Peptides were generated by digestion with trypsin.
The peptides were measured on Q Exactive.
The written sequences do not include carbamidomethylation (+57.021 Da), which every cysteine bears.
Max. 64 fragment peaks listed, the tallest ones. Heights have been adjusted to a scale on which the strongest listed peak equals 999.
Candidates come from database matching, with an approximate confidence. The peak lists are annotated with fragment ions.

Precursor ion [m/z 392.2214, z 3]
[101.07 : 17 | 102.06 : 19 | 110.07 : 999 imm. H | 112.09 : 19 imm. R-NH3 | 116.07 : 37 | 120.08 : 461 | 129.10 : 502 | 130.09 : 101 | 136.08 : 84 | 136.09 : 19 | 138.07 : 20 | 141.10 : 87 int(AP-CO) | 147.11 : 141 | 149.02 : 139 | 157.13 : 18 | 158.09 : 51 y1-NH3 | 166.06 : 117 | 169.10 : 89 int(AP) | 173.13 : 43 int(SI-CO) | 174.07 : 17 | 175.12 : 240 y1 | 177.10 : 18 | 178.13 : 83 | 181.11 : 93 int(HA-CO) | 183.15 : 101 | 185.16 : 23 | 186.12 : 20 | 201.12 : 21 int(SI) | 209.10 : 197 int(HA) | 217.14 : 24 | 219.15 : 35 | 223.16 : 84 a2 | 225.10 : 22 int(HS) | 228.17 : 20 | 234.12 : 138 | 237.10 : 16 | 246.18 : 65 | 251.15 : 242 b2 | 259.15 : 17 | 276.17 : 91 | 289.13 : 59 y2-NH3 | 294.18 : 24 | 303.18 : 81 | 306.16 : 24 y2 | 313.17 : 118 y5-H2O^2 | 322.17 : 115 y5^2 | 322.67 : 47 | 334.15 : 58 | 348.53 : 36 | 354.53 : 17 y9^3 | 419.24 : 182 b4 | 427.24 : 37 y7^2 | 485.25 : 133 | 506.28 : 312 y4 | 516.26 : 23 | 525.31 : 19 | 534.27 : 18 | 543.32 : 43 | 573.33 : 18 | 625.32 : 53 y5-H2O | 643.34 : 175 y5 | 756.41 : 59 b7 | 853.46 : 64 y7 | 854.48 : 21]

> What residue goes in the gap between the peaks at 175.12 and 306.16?
Observed 131.04, residue mass 131.04, matched to methionine (M).

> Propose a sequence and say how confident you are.
LHAPIHSIMR
Confidence in the match: near certain